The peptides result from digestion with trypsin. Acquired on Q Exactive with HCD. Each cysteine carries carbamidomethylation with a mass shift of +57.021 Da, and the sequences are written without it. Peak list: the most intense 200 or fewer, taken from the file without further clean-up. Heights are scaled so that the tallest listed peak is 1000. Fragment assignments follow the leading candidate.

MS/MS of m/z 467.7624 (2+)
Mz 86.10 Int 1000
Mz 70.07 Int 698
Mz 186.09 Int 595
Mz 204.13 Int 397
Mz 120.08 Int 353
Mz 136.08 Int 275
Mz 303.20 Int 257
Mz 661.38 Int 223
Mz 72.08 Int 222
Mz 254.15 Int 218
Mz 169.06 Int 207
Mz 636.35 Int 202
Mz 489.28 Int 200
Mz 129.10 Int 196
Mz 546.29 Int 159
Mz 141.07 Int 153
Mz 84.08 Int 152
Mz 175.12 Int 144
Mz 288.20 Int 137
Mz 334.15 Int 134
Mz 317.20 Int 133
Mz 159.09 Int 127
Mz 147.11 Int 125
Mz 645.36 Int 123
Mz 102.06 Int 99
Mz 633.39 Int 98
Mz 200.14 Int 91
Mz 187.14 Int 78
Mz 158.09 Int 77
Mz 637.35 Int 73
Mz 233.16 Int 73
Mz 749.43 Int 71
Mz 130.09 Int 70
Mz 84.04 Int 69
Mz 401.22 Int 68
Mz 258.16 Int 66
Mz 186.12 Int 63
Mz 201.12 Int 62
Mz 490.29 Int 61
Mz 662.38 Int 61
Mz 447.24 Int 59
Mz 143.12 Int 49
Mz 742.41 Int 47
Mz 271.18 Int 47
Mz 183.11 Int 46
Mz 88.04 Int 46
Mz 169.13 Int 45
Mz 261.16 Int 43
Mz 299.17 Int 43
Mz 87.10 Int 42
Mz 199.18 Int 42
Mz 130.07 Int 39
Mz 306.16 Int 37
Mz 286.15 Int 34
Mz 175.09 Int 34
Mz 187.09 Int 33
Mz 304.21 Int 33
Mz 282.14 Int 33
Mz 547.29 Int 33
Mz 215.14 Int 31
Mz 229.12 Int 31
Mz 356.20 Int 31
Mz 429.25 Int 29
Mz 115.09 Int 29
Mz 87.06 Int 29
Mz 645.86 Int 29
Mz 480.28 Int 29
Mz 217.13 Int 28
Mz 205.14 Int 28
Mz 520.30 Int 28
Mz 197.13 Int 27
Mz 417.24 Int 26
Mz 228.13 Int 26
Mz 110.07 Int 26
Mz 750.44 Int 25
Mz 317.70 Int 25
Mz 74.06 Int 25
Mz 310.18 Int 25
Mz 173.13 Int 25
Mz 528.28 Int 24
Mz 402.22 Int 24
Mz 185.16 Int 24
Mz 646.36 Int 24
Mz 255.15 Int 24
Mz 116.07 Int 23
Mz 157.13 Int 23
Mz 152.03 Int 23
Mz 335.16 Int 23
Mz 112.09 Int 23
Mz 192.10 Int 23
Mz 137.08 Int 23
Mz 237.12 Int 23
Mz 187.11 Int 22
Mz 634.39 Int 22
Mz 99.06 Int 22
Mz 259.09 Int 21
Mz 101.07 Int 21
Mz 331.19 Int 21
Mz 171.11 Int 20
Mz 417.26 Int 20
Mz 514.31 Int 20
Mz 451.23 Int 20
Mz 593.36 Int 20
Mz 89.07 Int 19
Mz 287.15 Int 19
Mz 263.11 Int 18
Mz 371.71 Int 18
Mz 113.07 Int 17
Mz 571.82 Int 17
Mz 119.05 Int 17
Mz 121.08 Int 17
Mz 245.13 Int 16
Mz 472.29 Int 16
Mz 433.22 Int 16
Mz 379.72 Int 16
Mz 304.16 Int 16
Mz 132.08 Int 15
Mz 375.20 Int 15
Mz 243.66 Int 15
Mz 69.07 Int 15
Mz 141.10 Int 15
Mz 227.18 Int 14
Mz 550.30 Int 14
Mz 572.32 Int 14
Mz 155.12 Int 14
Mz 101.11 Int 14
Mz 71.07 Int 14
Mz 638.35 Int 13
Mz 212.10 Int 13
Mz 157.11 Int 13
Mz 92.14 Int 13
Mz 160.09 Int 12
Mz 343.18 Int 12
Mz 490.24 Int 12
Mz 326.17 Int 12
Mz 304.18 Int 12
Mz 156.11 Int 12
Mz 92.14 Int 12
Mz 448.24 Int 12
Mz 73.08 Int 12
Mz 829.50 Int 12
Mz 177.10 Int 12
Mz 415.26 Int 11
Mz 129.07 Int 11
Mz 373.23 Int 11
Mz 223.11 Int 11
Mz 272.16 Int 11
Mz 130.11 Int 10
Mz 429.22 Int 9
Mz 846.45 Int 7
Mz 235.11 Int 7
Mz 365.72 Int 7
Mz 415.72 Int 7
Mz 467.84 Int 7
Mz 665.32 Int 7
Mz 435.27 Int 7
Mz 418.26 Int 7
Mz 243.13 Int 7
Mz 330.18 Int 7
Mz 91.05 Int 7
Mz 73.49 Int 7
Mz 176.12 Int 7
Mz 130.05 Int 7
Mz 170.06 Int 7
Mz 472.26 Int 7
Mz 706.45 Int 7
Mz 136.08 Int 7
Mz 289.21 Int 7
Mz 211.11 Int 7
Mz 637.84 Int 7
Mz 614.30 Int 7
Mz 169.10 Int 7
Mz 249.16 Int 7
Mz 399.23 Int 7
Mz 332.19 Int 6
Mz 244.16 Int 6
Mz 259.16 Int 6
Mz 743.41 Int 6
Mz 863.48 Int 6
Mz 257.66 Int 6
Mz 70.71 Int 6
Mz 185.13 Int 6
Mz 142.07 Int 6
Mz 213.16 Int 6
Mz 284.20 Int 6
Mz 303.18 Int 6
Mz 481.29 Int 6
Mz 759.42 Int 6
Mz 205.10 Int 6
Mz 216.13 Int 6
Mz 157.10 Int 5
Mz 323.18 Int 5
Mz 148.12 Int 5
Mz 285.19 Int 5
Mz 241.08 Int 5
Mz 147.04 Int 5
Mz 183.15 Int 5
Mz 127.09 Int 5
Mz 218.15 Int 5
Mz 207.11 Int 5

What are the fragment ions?
72.08: imm. V, 73.08: imm. V isotope, 84.08: imm. K-NH3, 86.10: imm. L/I, 87.06: imm. N, 87.10: imm. L/I isotope, 101.11: imm. K, 120.08: imm. F, 121.08: imm. F isotope, 129.10: y1-H2O, 130.09: y1-NH3, 147.11: y1, 148.12: y1 isotope, 157.10: int. VG, 158.09: a2, 159.09: imm. W, 160.09: imm. W isotope, 169.06: b2-NH3, 170.06: b2-NH3 isotope, 186.09: b2, 186.12: y2-H2O, 187.09: b2 isotope, 187.11: y2-NH3, 200.14: int. NI-CO, 204.13: y2, 205.14: y2 isotope, 228.13: int. NI, 258.16: int. WV-CO, 259.16: int. WV-CO isotope, 271.18: a3, 282.14: b3-NH3, 285.19: y3-H2O, 286.15: int. WV, 299.17: b3, 303.20: y3, 304.21: y3 isotope, 306.16: int. FW-CO, 334.15: int. FW, 335.16: int. FW isotope, 343.18: int. WVG, 375.20: int. NIF, 429.22: b4-NH3, 433.22: int. FWV, 447.24: int. IFW, 448.24: int. IFW isotope, 472.26: y4-NH3, 489.28: y4, 490.24: int. FWVG, 490.29: y4 isotope, 636.35: y5, 637.35: y5 isotope, 638.35: y5 2nd isotope, 749.43: y6, 750.44: y6 isotope, 846.45: y7-NH3, 863.48: y7

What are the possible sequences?
ANIFWVGK
Match probability: 99%
Probably co-isolated: LFRPFPVEEIR (3+), giving 175.12: y1, 261.16: b2, 288.20: y2, 417.24: y3, 417.26: b3, 514.31: b4, 546.29: y4, 645.36: y5, 661.38: b5, 742.41: y6